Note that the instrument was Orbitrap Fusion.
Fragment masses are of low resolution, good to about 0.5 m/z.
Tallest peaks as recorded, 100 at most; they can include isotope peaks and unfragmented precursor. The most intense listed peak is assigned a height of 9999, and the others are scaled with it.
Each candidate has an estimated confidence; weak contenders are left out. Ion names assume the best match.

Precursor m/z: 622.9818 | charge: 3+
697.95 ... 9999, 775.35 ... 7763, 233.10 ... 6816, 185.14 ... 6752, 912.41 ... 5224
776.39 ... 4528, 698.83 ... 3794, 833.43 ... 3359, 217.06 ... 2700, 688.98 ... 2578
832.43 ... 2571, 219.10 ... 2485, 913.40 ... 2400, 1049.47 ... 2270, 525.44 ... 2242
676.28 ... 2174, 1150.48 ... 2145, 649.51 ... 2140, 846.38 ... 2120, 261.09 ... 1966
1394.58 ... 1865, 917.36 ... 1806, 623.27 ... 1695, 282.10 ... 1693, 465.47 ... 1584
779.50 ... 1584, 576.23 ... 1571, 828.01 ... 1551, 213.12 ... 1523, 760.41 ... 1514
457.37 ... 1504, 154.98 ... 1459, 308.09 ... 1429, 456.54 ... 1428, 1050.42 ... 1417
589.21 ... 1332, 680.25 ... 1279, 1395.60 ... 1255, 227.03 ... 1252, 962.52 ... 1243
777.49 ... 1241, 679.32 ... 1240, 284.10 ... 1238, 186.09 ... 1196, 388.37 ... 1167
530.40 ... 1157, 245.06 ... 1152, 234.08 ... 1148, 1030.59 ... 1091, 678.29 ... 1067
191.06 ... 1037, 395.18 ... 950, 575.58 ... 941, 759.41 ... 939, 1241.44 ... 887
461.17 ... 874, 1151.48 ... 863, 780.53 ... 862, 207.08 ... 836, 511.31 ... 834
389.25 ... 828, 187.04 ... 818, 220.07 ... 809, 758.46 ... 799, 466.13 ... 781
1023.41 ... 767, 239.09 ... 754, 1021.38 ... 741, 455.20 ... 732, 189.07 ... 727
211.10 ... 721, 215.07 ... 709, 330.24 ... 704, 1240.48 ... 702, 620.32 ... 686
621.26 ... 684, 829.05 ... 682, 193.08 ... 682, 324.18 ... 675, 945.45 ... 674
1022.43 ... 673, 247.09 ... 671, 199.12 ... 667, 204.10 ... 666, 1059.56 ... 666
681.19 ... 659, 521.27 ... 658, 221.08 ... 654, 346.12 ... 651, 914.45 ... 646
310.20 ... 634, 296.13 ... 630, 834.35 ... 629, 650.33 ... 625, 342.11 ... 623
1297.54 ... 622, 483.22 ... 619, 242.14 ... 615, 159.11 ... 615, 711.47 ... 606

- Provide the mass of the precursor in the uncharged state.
  1865.924 Da. Working: subtract the proton mass 1.00728 from the m/z, then multiply by 3.

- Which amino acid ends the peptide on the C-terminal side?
  R (arginine).

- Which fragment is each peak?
  immonium W = 159.11; y1 = 185.14; b2 = 213.12; a3 = 282.10; y2-H2O = 296.13; b3 = 310.20; y5++ = 388.37; b4-H2O = 455.20; y3 = 461.17; y7++ = 525.44; y8++ = 576.23; y4 = 589.21; y9++ = 649.51; y10-H2O++ = 688.98; y10++ = 697.95; y5 = 775.35; y5 M+1 = 776.39; y11++ = 779.50; y12++ = 828.01; y6 = 912.41; y6 M+1 = 913.40; y7 = 1049.47; y7 M+1 = 1050.42; y8 = 1150.48; y8 M+1 = 1151.48; y9 = 1297.54; y10 = 1394.58; y10 M+1 = 1395.60

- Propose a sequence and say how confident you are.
  VLPYPFTHHWQFER[Label:13C(6)15N(4)] - high, 99%

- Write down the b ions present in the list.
  b2 and b3.

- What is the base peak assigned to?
  Peak at m/z 697.95, assigned y10++: the last 10 residues (PFTHHWQFER), charge 2+.